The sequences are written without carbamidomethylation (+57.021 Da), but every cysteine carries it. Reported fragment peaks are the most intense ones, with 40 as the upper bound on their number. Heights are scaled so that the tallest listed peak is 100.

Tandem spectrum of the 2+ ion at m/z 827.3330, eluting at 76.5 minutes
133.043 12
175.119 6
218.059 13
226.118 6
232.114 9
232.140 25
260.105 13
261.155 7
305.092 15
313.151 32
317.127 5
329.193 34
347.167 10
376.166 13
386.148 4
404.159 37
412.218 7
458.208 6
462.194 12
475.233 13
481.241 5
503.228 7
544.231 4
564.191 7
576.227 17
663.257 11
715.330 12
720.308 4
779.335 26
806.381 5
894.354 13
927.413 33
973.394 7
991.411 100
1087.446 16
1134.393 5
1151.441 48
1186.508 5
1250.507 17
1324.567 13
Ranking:
  VSGCVCPDGLM[+15.9949]DDGR (0.99)
PTMs: oxidation on M11
Chemical formula: C63H104N20O26S3
Error: -4.7 ppm
Intensity explained: 76%
Protein: Mucin-2 (MUC2, Q02817)
Position in protein: 797-811
Taxon: Homo sapiens
Residues whose order the peaks leave open: V1-C4, G9-M11
Annotation: Imm-C(cam) 133.043; y(1) 175.119; int(GC) 218.059; b(3)-H2O 226.118; y(2) 232.140; int(CV) 260.105; int(SGC) 305.092; int(GCV) 317.127; y(3) 347.167; a(4) 376.166; b(4)-H2O 386.148; b(4) 404.159; y(4) 462.194; a(5) 475.233; b(5) 503.228; y(10)²⁺ 576.227; b(6) 663.257; y(7) 779.335; y(8) 894.354; y(9)-CH4SO 927.413; y(9)-H2O 973.394; y(9) 991.411; y(10)-CH4SO 1087.446; y(10) 1151.441; y(11)-CH4SO 1186.508; y(11) 1250.507

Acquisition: organism=Homo sapiens. Recorded for this sample: material: colorectal tissue, microdissected cells (FFPE); clinical group: normal mucosa. Fragmented using HCD.